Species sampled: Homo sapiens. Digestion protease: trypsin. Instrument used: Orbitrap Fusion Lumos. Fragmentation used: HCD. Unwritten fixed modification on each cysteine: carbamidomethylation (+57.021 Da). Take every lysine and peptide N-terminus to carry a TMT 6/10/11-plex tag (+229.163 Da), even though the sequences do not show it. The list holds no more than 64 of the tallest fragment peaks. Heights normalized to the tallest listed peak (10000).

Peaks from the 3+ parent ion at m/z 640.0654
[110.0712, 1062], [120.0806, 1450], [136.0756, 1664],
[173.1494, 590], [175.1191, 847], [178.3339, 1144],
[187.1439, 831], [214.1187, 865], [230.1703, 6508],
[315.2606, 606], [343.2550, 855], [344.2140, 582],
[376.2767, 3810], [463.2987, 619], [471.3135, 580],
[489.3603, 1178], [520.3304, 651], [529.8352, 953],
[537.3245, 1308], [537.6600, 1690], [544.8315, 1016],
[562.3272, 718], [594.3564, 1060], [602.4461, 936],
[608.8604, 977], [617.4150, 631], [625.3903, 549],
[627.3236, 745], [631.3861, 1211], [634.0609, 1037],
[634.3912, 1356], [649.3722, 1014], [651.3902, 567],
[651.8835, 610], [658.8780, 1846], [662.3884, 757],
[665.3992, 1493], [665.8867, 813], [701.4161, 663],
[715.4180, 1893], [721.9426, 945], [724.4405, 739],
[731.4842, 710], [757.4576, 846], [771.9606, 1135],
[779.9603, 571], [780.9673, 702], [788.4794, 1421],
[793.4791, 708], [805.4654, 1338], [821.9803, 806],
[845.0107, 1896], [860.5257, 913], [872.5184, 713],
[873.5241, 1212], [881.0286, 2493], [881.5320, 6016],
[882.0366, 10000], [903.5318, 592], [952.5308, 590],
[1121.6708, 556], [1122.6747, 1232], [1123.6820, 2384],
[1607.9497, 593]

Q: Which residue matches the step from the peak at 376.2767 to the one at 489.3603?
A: Gap 113.0836: leucine or isoleucine (L/I), residue mass 113.0841.

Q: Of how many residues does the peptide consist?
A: 10 residues.

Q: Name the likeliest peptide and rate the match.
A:
1. LQTKEEELLK: 99%

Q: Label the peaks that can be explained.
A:
230.17	whole tag
376.28	y1
715.42	b8^2
658.88	b7^2
665.40	y7-17^2
788.48	y9^2
634.39	prec-17^3
489.36	y2
771.96	b9^2
594.36	b6^2
634.06	prec-18^3
529.84	b5^2
602.45	y3
860.53	y5
343.26	b1
724.44	y8^2
731.48	y4
315.26	a1
471.31	b2
779.96	y9-17^2